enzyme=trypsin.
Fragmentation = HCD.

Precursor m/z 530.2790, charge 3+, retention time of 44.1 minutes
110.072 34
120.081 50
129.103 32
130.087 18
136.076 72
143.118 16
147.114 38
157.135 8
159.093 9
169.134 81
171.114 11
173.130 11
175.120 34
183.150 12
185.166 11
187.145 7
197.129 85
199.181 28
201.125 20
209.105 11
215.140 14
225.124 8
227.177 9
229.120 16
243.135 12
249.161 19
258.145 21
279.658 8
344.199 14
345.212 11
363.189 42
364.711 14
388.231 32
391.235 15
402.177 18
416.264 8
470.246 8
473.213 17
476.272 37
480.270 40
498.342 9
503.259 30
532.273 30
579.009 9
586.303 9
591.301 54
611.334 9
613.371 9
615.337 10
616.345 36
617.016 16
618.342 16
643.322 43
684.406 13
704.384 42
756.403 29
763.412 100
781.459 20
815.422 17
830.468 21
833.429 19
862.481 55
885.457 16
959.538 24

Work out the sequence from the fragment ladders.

The 3+ precursor at m/z 530.2790 corresponds to a neutral mass of 1587.815 Da.

y fragments, read from the C-terminus, starting with one water and one proton (19.018):
y1 147.114: +128.096 = K
y3 363.189: +216.075 = a gap, perhaps C + L/I, or D + T, or E + S
y4 476.272: +113.083 = L/I
y5 591.301: +115.029 = D
y6 704.384: +113.083 = L/I
y7 833.429: +129.045 = E
Step from the last y ion to MH+: 755.39 = a gap, left open

b series, N-terminal residue first, counted from a proton (1.007):
b ion 402.177: +401.170 = a gap, left open
b ion 473.213: +71.036 = A
b ion 586.303: +113.090 = L/I
b ion 643.322: +57.019 = G
b ion 756.403: +113.081 = L/I
b ion 885.457: +129.054 = E

So far the sequence reads <401.170>ALGLELDL<216.075>K, with masses in place of the unread parts. L is written for L/I.

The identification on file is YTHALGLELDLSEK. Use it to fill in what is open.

401.170 Da is YTH, whose residues add up to 401.170.
216.075 Da is SE, whose residues add up to 216.075.
Total: 1587.814 Da calculated, 1587.815 Da from the precursor.

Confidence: 0.99
Peaks accounted for: y1 (147.114); y3 (363.189); y4 (476.272); y5 (591.301); y6 (704.384); y7 (833.429); b3 (402.177); b4 (473.213); b5 (586.303); b6 (643.322); b7 (756.403); b8 (885.457); y1-H2O (129.103); y1-NH3 (130.087); y2-H2O (258.145); y7-H2O (815.422); immonium H (110.072); immonium Y (136.076)